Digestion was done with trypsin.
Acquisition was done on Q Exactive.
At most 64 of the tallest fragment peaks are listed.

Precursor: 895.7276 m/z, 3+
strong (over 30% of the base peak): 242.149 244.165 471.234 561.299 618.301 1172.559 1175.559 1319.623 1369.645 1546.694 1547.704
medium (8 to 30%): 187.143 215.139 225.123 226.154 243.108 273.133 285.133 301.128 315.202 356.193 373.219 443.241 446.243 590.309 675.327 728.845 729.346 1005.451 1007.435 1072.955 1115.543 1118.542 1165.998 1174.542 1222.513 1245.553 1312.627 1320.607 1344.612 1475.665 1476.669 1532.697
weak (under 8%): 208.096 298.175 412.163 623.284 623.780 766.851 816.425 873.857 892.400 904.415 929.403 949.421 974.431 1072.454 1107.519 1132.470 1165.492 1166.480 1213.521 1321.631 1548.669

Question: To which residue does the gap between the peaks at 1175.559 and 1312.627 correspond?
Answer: The gap comes to 137.068. The residue that fits is histidine (H), residue mass 137.059.

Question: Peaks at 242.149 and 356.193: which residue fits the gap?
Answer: The separation is 114.044, consistent with asparagine (N) at residue mass 114.043.

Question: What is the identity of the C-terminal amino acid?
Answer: It is arginine (R).

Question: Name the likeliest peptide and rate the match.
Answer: IQNWMDDSYYGHGLTNNDSTPTR
Confidence: 99%
Lower-ranked matches: nothing close

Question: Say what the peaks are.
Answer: 1175.559 is y11, 242.149 is b2, 1369.645 is y13, 561.299 is y5, 225.123 is b2-NH3, 1005.451 is y9, 356.193 is b3, 1532.697 is y14, 1222.513 is y21++, 1118.542 is y10, 373.219 is y3, 1312.627 is y12, 1072.955 is y19++ iso1, 1165.998 is y20++ iso1, 1072.454 is y19++, 1165.492 is y20++, 904.415 is y8, 1213.521 is y21-H2O++, 766.851 is y14++, 949.421 is y17++

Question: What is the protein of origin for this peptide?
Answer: Signaling mucin MSB2 (MSB2, P32334), residues 1259 to 1281.

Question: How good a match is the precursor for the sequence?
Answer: Calculated m/z: 895.7260; error: +1.8 ppm.

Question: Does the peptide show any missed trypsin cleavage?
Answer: No, none.

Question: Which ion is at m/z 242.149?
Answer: The annotation at m/z 242.149 is b2, which stands for the first 2 residues (IQ), charge 1+.